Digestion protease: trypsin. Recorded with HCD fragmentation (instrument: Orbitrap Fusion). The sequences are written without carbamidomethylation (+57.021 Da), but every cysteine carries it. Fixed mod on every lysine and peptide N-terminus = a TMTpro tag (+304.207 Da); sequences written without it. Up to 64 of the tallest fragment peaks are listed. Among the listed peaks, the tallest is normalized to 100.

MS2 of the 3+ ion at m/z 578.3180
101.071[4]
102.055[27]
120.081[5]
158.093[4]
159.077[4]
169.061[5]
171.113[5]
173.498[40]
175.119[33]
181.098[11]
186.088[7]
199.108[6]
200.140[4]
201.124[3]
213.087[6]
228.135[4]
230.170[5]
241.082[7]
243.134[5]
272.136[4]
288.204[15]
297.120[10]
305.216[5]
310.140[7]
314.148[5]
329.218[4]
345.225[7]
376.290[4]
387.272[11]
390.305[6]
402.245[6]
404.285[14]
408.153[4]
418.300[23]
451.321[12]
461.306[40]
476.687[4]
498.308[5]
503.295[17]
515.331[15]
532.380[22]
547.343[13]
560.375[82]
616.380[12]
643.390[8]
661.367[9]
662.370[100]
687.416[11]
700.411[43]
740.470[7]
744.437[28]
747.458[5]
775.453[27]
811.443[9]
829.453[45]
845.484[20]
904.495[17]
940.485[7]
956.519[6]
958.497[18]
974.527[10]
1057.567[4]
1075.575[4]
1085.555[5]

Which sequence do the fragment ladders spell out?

The uncharged mass of the precursor at m/z 578.3180 (3+) is 1731.932 Da.

y series read C-terminus first; origin at water plus a proton (19.018):
y1 175.119: +156.101 = R
y2 288.204: +113.085 = L/I
y3 387.272: +99.068 = V
y4 515.331: +128.059 = Q
y5 643.390: +128.059 = Q
y6 700.411: +57.021 = G
y7 829.453: +129.042 = E
y8 958.497: +129.044 = E
Gap from the last y ion to MH+: 774.44 = a stretch that the mass alone does not identify

b series from the N-terminal end, starting value H+ (1.007):
b1 418.300: +417.293 = L/I with the terminal +304.21
b2 547.343: +129.043 = E
b3 662.370: +115.027 = D
b4 775.453: +113.083 = L/I
b5 904.495: +129.042 = E

Peptide match IEDLEEGQQVIR; calc. mass 1731.933 Da. The mass differences alone cannot distinguish L from I.

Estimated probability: 0.99
Interpreted peaks:
- b3+, 662.370
- y7+, 829.453
- y6+, 700.411
- y1+, 175.119
- immonium E, 102.055
- b4+, 775.453
- b1+, 418.300
- y8+, 958.497
- b5+, 904.495
- y4+, 515.331
- y2+, 288.204
- b2+, 547.343
- y3+, 387.272
- y7-H2O+, 811.443
- y5+, 643.390
- internal GQ, 186.088
- y8-H2O+, 940.485
- a1+, 390.305
- intact tag, 305.216
- internal LE, 243.134
- a4+, 747.458
- internal GQQ, 314.148
- y4-NH3+, 498.308
- immonium Q, 101.071
- internal QV-CO, 200.140
- y1-NH3+, 158.093
- internal QV, 228.135
Likely co-fragmented peptide: VGVPTETGALTLNR [z=3] - y3+ 402.245, b2+ 461.306, y4+ 503.295, b3+ 560.375, y5+ 616.380, y6+ 687.416, y7+ 744.437, y8+ 845.484, y9+ 974.527, y10+ 1075.575